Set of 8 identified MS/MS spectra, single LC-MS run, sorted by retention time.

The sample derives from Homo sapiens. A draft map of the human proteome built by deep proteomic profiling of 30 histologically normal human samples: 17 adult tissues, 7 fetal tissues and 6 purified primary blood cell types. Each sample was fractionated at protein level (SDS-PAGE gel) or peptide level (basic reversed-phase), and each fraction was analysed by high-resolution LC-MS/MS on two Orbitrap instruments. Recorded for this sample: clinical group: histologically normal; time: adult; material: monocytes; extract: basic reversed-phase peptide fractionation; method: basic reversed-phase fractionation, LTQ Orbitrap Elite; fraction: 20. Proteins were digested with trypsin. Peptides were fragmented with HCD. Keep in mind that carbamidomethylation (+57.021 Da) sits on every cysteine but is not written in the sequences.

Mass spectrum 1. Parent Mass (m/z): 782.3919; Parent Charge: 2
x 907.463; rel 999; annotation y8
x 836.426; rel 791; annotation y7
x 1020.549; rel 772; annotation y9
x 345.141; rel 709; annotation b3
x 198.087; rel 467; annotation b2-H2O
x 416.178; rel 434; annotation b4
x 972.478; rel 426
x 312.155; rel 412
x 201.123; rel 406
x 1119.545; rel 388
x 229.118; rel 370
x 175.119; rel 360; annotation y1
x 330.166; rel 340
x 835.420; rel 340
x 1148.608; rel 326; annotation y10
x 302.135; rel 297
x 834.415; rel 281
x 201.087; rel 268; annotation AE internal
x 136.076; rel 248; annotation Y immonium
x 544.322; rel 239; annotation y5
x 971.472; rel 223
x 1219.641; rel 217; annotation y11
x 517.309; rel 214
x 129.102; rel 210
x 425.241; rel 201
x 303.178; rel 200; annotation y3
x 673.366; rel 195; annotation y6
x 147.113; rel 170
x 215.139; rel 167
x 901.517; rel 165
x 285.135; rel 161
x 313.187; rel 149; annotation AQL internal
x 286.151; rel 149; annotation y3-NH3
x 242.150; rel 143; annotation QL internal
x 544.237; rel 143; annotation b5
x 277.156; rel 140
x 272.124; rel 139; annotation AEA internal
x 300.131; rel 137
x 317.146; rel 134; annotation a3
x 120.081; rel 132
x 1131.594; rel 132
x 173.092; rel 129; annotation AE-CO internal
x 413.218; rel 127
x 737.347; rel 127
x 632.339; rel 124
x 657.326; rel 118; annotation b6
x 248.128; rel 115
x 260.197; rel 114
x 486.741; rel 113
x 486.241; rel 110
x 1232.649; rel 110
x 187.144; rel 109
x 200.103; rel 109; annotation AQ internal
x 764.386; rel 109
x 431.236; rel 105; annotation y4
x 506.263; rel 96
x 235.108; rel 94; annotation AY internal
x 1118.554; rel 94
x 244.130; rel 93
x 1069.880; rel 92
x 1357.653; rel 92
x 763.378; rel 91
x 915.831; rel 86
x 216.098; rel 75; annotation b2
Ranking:
- [+43.0058]-TAEAQLAYELQGAR (confidence 99%)
Mods: carbamylation on the N-terminus | Cleavages seen: 11 of 13

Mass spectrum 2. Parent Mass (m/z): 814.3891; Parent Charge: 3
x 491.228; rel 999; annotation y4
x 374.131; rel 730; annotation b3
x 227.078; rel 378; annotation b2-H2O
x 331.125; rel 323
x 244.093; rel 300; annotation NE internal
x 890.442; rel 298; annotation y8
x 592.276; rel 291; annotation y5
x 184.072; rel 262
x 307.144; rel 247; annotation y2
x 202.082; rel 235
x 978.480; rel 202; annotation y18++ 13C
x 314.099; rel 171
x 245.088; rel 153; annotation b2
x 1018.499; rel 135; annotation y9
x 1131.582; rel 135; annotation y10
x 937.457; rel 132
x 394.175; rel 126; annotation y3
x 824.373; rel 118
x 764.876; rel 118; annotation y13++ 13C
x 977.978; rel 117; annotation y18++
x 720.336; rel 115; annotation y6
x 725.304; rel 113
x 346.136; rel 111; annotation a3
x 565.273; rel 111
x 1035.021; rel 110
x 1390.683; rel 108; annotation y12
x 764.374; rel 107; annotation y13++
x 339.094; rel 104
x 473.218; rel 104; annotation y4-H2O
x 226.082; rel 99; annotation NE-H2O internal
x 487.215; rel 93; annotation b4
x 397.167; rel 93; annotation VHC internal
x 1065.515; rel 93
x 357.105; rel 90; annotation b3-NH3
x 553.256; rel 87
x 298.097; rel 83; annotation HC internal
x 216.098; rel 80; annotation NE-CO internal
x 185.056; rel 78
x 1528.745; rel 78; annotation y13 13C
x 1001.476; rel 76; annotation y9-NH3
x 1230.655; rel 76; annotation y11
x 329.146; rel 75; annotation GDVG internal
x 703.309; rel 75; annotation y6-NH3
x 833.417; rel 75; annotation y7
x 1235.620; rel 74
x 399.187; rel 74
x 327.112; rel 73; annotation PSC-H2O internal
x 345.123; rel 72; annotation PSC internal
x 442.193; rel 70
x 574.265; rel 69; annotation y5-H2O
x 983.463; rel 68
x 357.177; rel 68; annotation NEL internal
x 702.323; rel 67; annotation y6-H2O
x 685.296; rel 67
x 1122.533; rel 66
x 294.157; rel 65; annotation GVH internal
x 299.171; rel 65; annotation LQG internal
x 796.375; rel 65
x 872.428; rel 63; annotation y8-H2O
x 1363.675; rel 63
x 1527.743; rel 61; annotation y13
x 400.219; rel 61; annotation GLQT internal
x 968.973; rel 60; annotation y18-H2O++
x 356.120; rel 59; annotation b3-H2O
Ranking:
- [+43.0058]-SNELGDVGVHCVLQGLQTPSCK (confidence 99%)
Mods: carbamylation on the N-terminus | Cleavages seen: 15 of 21

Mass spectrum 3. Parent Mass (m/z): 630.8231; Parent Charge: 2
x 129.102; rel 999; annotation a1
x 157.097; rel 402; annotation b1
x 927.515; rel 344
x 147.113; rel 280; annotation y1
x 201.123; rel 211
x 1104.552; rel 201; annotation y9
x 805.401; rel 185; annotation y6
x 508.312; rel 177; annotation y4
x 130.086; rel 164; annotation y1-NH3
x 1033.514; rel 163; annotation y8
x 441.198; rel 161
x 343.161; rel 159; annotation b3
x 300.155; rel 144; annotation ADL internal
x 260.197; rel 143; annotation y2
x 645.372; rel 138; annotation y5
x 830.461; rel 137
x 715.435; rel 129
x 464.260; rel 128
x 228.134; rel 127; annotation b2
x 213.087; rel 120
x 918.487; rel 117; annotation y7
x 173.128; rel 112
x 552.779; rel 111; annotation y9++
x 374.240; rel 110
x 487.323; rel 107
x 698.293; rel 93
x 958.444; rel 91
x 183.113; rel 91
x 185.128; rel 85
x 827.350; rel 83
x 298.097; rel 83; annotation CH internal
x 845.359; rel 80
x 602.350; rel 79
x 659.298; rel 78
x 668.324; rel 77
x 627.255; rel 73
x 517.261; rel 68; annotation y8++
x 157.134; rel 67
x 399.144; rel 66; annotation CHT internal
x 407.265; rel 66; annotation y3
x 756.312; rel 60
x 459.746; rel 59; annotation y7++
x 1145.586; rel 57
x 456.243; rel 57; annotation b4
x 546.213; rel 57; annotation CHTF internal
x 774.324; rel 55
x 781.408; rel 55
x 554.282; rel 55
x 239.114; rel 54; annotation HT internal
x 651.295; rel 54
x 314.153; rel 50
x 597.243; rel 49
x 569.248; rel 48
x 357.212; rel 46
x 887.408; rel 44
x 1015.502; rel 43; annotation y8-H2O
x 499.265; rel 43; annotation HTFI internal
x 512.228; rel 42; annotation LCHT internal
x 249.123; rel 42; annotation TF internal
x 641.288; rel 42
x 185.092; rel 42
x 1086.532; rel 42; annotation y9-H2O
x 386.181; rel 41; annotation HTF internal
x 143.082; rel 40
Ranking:
- [+43.0058]-IADLCHTFIK (confidence 99%)
Mods: carbamylation on the N-terminus | Cleavages seen: 9 of 9

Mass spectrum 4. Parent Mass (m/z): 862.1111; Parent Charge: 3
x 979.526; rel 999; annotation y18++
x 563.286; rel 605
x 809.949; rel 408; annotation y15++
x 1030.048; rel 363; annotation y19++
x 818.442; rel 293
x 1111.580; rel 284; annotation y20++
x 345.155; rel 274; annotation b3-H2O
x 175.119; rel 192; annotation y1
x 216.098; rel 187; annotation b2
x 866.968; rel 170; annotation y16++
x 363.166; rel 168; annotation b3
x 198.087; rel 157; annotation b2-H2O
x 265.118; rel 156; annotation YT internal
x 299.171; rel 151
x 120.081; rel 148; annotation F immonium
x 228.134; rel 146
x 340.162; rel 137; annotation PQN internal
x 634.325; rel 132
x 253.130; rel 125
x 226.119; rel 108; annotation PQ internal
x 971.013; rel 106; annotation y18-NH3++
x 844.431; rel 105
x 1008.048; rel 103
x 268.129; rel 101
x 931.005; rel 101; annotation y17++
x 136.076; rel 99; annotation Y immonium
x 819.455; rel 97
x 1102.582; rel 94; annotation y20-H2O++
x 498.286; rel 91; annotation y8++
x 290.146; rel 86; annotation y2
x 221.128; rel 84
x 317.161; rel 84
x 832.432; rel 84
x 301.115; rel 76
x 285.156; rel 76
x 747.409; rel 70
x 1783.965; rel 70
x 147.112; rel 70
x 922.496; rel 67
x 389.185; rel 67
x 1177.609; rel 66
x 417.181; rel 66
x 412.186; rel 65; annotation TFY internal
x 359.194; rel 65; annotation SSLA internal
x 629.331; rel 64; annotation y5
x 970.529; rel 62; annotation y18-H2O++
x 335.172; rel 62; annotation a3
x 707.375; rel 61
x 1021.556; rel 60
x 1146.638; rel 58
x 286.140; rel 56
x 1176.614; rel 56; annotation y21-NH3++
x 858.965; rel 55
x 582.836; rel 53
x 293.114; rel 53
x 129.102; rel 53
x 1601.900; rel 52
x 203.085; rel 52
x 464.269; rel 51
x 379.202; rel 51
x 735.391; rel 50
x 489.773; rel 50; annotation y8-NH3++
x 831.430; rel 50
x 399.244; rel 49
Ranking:
- [+43.0058]-ATFYTPQNPSSLAPAPLRPLEDR (confidence 99%)
Mods: carbamylation on the N-terminus | Cleavages seen: 11 of 22

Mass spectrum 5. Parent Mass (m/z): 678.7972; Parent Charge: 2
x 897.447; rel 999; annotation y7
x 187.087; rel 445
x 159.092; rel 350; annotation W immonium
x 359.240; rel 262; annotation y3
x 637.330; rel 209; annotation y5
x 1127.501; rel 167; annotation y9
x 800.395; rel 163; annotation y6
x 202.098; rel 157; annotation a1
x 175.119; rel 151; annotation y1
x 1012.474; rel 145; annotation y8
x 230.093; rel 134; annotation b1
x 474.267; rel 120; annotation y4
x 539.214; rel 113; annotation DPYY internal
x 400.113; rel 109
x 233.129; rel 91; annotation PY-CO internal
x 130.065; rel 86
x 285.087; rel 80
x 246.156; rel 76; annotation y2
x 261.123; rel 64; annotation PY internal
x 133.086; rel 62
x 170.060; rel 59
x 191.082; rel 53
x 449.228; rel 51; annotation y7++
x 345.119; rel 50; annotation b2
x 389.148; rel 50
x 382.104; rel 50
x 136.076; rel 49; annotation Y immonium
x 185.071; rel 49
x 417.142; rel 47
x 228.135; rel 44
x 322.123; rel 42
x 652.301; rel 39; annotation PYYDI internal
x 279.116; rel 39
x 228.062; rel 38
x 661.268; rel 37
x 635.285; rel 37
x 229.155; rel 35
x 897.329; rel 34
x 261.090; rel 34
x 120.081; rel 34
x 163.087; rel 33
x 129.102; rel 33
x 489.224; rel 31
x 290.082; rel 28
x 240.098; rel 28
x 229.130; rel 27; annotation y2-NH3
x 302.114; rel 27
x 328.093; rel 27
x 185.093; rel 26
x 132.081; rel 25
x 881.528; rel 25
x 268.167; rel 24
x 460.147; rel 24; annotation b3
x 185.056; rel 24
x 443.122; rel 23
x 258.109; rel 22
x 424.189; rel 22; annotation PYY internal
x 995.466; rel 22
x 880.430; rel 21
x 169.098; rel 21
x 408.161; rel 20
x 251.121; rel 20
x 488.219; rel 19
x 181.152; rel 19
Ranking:
- [+43.0058]-WDDPYYDIAR (confidence 99%)
Mods: carbamylation on the N-terminus | Cleavages seen: 9 of 9

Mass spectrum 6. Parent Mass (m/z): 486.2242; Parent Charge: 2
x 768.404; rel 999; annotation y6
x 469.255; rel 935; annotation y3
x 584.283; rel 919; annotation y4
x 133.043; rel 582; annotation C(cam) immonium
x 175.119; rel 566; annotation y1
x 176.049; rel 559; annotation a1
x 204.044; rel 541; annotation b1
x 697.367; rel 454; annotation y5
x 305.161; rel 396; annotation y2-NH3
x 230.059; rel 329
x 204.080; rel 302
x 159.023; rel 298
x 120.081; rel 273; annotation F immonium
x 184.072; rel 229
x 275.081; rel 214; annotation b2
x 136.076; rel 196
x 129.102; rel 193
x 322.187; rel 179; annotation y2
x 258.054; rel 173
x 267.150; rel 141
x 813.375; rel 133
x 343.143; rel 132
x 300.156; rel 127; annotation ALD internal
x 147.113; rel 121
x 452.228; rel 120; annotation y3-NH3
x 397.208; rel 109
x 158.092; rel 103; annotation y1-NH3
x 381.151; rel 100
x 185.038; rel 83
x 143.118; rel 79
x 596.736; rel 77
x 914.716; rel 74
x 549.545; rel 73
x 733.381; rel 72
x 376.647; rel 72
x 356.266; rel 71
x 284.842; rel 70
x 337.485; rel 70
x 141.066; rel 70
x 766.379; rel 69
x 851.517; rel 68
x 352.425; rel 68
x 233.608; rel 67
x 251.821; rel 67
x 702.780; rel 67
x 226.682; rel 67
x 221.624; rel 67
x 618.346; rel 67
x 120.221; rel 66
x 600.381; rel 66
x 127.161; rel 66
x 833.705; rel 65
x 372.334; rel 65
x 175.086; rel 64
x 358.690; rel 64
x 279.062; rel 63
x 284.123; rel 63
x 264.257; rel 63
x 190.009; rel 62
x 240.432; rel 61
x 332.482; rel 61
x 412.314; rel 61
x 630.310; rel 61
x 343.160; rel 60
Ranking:
- [+43.0058]-CALDFFR (confidence 99%)
Mods: carbamylation on the N-terminus | Cleavages seen: 6 of 6

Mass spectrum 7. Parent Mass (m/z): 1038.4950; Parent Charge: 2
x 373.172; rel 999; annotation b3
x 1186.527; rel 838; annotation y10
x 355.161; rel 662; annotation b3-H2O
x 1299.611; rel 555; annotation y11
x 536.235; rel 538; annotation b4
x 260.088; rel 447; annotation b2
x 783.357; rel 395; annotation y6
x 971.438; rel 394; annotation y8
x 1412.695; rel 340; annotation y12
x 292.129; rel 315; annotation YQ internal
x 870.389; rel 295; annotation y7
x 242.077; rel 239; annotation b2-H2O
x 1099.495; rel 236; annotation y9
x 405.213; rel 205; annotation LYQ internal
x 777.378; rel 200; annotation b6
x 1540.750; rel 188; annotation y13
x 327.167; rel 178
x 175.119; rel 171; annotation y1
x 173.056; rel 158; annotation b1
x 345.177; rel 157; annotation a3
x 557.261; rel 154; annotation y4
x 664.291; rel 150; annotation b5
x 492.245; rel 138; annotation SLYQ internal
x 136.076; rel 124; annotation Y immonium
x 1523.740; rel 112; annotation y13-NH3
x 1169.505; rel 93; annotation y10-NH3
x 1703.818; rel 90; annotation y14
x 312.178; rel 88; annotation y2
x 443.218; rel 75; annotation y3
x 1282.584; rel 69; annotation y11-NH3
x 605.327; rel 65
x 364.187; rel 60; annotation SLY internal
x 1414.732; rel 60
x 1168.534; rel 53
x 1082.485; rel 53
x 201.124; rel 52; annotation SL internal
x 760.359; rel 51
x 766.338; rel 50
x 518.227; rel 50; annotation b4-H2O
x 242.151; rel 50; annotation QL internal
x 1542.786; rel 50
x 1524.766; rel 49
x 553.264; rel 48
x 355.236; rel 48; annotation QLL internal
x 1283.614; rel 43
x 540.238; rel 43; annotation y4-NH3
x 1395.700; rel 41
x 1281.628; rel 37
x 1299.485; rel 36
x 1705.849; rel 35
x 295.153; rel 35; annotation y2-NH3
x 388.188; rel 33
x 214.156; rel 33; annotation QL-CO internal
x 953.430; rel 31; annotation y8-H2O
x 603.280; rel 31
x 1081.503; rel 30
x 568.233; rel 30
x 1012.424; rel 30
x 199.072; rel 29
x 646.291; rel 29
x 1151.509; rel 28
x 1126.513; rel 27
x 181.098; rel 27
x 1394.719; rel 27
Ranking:
- [+43.0058]-ESLYQLLSQTSPENMHR (confidence 99%)
Mods: carbamylation on the N-terminus | Cleavages seen: 15 of 16

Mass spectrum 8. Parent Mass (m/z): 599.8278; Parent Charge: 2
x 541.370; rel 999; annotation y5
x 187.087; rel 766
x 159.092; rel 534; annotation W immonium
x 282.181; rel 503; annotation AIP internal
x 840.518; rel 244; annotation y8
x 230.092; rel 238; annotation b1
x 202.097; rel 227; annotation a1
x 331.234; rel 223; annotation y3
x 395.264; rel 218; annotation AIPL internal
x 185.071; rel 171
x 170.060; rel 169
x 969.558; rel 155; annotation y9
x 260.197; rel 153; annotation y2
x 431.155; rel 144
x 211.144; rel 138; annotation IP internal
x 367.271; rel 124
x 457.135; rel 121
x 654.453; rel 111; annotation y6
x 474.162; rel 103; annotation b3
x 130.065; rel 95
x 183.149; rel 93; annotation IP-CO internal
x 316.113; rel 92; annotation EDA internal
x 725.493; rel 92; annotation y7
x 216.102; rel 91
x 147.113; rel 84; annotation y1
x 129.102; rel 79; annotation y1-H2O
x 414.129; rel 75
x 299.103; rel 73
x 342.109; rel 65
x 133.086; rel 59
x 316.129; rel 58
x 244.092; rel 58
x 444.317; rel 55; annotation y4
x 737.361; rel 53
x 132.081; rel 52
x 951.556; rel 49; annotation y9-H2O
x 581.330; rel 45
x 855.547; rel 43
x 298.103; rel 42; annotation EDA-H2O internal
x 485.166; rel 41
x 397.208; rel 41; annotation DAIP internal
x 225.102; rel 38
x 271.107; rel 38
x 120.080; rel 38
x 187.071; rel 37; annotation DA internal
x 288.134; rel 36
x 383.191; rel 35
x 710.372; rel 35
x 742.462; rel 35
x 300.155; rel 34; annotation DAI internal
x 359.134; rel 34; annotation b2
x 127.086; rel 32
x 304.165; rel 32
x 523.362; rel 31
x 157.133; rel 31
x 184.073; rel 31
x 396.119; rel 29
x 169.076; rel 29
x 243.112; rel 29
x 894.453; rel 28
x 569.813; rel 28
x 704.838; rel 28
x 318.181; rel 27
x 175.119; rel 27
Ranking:
- [+43.0058]-WEDAIPLALK (confidence 99%)
Mods: carbamylation on the N-terminus | Cleavages seen: 9 of 9